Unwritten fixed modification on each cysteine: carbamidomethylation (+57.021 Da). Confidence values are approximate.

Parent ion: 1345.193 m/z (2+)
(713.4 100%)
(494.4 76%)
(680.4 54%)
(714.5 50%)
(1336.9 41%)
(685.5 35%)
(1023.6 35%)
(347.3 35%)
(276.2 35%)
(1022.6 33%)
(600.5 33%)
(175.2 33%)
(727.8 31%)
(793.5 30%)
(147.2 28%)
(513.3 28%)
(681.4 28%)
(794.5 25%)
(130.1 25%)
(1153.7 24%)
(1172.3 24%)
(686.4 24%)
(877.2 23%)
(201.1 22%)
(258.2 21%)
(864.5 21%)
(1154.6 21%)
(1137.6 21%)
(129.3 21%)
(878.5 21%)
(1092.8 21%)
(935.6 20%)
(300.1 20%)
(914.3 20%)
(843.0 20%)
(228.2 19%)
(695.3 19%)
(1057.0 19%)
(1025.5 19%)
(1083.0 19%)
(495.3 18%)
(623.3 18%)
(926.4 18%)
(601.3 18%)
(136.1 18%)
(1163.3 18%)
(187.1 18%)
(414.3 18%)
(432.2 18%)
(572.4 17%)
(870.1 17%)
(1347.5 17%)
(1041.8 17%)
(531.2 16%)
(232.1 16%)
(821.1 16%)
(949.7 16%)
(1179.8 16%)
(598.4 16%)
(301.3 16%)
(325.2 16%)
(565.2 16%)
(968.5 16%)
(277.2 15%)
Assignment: RGISVSLPSAGGASGGVVDSAALGEFAEK - 0.99
Theoretical neutral mass: 2688.3719 Da | Protein: Fatty acid synthase (MSMEI_4637, I7GCU8) | Position in protein: 1964-1992 | Taxon: Mycolicibacterium smegmatis | Order taken from the database: R1-S4, P8-A10, G12-A13, S14-V17
Peak identities: 147.2 (y1) | 276.2 (y2) | 347.3 (y3) | 494.4 (y4) | 623.3 (y5) | 680.4 (y6) | 793.5 (y7) | 864.5 (y8) | 935.6 (y9) | 1022.6 (y10) | 1137.6 (y11) | 414.3 (b4) | 513.3 (b5) | 600.5 (b6) | 713.4 (b7) | 968.5 (b10) | 1025.5 (b11) | 1153.7 (b13) | 727.8 (b17^2) | 1172.3 (b26^2) | 130.1 (y1-17) | 258.2 (y2-18) | 572.4 (a6) | 685.5 (a7) | 129.3 (a1 or y1-18) | 681.4 (y6 M+1) | 714.5 (b7 M+1) | 1154.6 (b13 M+1)

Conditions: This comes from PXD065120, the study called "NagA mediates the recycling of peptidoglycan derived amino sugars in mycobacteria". Taxon: Mycolicibacterium smegmatis. Sample conditions: material: whole cells; medium: Middlebrook 7H9; time: mid-exponential phase (OD600 0.8); genotype: wild type. Digestion: trypsin. Mass spectrometer: Orbitrap Fusion. Expect fragment mass errors of up to 0.5 m/z.